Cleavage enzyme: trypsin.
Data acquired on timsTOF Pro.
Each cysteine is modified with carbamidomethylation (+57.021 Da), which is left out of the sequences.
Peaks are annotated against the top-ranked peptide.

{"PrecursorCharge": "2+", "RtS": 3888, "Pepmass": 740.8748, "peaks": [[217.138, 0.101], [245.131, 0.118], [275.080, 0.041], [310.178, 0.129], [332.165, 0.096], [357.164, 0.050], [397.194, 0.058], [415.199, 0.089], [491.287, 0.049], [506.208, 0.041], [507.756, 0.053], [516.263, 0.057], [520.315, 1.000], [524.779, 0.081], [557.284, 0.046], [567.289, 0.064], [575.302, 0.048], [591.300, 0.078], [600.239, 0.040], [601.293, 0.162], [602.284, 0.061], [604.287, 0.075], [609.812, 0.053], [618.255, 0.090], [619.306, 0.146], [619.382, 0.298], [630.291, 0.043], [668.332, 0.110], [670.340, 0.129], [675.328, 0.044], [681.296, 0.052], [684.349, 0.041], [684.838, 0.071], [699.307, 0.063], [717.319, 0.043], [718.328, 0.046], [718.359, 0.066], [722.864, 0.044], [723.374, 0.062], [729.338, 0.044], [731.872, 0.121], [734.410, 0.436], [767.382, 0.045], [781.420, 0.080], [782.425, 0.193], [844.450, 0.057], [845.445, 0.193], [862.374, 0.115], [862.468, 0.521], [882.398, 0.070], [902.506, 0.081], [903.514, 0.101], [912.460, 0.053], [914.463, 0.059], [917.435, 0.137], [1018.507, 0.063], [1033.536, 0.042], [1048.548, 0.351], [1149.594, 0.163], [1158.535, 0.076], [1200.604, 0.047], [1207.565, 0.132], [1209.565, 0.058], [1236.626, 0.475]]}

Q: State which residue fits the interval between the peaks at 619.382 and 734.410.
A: The spacing of 115.028 matches aspartate (D), whose residue mass is 115.027.

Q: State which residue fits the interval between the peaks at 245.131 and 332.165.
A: The spacing comes out at 87.034. That corresponds to serine (S), residue mass 87.032.

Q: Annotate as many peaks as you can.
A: {"y2 +YK": 310.18, "y4 +PL": 520.32, "y5 +V": 619.38, "y6 +D": 734.41, "y7 +Q": 862.47, "y8 +W": 1048.55, "y8^2": 524.78, "y9 +T": 1149.59, "y9^2": 575.30, "y10 +S": 1236.63, "b2 +LM": 245.13, "b3 +S": 332.17, "b7": 862.37, "y7-18": 844.45, "y7-17": 845.45, "y8-17^2": 516.26, "y10-18^2": 609.81, "y11-18^2": 675.33, "b4-18": 415.20, "b6-18": 729.34, "a2": 217.14, "precursor-18^2": 731.87, "internal-MSTW": 506.21}

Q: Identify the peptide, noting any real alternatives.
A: LMSTWQDVPLYK (secure)

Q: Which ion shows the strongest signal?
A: m/z 520.315 represents y4, namely the last 4 residues (PLYK), charge 1+.

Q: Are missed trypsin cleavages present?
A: Missed sites: 0.